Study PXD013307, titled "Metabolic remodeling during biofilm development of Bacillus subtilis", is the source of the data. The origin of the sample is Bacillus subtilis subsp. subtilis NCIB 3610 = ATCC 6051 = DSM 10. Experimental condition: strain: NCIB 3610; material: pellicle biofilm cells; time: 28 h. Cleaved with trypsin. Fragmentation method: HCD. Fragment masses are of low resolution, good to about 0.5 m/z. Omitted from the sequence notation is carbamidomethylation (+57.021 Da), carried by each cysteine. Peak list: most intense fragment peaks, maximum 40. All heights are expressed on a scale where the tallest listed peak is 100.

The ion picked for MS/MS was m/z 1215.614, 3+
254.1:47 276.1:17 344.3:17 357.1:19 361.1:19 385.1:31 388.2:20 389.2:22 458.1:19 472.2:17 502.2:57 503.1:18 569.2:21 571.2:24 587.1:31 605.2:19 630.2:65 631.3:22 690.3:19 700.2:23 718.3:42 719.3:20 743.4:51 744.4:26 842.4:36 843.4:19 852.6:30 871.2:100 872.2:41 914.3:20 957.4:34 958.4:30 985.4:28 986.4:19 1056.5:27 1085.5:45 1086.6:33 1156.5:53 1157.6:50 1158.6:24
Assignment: SMGITDLPGGFVLTGGQAAMPGVMSLAQDVLQNNVR
Assignment confidence: 90%
Competing matches: none
PTMs: none | Molecular formula: C156H258N44O50S3 | Monoisotopic mass: 3643.8161 Da | Explained intensity: 64% | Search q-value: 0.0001 | Observed mass: 3643.820 Da
Identified fragments: 276.1 -> b3, 361.1 -> a4, 388.2 -> y3, 389.2 -> b4, 472.2 -> b5-H2O, 502.2 -> y4, 503.1 -> y4 isotope, 587.1 -> b6-H2O, 605.2 -> b6, 630.2 -> y5, 631.3 -> y5 isotope, 690.3 -> a7, 700.2 -> b7-H2O, 718.3 -> b7, 719.3 -> b7 isotope, 743.4 -> y6, 744.4 -> y6 isotope, 842.4 -> y7, 843.4 -> y7 isotope, 871.2 -> y16++, 957.4 -> y8, 1085.5 -> y9, 1086.6 -> y9 isotope, 1156.5 -> y10